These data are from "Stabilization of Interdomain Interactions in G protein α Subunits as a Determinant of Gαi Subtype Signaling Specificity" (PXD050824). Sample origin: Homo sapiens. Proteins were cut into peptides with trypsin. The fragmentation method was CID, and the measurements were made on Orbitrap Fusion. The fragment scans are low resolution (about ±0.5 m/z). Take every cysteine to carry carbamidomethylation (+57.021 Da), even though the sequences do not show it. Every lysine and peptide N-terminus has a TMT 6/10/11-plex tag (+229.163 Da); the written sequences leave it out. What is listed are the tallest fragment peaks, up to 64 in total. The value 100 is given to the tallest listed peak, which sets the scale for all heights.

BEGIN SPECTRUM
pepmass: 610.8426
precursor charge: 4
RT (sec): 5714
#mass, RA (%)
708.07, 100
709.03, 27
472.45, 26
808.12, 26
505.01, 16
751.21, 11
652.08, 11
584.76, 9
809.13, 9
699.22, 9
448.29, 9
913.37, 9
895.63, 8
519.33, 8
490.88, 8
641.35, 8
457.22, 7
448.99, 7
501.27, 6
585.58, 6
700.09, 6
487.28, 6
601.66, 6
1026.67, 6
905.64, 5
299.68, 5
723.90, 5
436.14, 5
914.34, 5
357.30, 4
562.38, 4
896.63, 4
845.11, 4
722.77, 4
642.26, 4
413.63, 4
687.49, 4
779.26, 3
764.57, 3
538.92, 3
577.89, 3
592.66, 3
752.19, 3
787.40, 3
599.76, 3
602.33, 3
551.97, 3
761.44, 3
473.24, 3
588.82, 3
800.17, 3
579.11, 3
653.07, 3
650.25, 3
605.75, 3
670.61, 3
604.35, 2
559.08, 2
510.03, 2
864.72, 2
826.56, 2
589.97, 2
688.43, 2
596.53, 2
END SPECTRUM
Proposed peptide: TTSPPLSIPTTHLIHQPAGSR 90%
Mods: only the fixed ones; Molecular formula: C105[13C]4H179N30[15N]O32; Calculated monoisotopic mass: 2439.3437 Da; Intensity explained: 44%; Backbone bonds with an ion: 5 of 20; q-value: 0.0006; Protein: Rho GTPase-activating protein 21 (ARHGAP21, Q5T5U3); Position in protein: 317-337; Protein's organism: Homo sapiens; Measured neutral mass: 2439.341 Da; Stretches of unproven order: T1-S3, P4-L6, P9-Q16, P17-R21
Explained peaks: y(13)+++ at 472.45 | y(5) at 487.28 | b(3) at 519.33 | b(16)+++ at 652.08 | y(13)-H2O++ or y(13)-NH3++ at 699.22 | y(13)++ at 708.07 | y(14)++ at 764.57 | y(15)++ at 808.12 | b(6) at 826.56 | b(7)-H2O at 895.63 | b(7)-H2O isotope at 896.63 | b(8) at 1026.67